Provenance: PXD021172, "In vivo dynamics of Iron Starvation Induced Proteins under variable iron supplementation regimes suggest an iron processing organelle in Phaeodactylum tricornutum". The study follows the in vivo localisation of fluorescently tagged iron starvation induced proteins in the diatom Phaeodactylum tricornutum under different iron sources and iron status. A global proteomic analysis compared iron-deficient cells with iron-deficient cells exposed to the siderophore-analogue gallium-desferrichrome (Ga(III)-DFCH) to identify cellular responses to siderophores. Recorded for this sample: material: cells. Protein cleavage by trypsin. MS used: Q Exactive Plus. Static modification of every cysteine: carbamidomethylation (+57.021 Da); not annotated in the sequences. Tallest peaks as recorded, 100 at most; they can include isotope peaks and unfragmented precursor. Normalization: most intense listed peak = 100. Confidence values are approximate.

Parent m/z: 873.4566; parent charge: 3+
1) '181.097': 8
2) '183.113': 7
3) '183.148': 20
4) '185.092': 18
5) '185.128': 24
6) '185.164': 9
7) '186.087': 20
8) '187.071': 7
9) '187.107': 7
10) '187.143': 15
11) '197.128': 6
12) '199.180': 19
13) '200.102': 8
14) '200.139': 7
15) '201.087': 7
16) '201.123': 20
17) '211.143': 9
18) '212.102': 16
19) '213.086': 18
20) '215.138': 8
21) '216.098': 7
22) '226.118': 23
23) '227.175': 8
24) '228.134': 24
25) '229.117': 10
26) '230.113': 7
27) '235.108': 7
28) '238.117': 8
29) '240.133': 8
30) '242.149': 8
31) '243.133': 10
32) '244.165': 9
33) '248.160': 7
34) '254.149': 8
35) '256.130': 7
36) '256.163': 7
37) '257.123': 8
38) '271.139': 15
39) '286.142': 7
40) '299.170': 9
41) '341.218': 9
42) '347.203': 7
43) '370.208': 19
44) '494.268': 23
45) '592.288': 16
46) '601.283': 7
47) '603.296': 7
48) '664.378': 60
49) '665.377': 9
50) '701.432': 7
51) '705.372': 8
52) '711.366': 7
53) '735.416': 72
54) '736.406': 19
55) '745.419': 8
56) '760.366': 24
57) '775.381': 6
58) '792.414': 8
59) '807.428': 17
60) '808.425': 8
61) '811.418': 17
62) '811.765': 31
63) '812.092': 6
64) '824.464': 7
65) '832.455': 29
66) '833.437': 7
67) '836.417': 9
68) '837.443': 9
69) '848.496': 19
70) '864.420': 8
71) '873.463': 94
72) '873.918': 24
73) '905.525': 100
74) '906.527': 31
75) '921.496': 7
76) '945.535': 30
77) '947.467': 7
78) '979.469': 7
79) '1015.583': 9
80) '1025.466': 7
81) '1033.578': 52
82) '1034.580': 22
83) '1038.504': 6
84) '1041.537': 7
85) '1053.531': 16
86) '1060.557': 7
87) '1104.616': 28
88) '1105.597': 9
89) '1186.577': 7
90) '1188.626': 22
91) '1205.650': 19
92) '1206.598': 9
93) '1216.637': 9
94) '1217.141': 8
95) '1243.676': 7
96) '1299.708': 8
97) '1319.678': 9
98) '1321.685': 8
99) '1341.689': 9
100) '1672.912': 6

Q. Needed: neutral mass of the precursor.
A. In daltons, 2617.348, from (m/z − 1.00728) × 3.

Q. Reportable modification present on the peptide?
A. None to report.

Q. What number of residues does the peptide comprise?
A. 26 residues in total.

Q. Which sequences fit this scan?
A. IAANLNQVNDSTATTAQGIAGLFATR
Certainty: secure, 99%
Also possible: -

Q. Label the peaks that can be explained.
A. 185.13 b(2); 242.15 GIA internal; 256.16 b(3); 257.12 AAN internal; 299.17 ANL internal; 347.20 y(3); 370.21 b(4); 494.27 y(4); 664.38 y(6); 665.38 y(6) iso1; 735.42 y(7); 807.43 b(8)-17; 808.43 b(8)-17 iso1; 824.46 b(8); 848.50 y(8); 905.53 y(9); 906.53 y(9) iso1; 1033.58 y(10); 1034.58 y(10) iso1; 1053.53 b(10); 1104.62 y(11); 1188.63 y(12)-17; 1205.65 y(12)

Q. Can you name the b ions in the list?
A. b2, b3, b4, b8 and b10.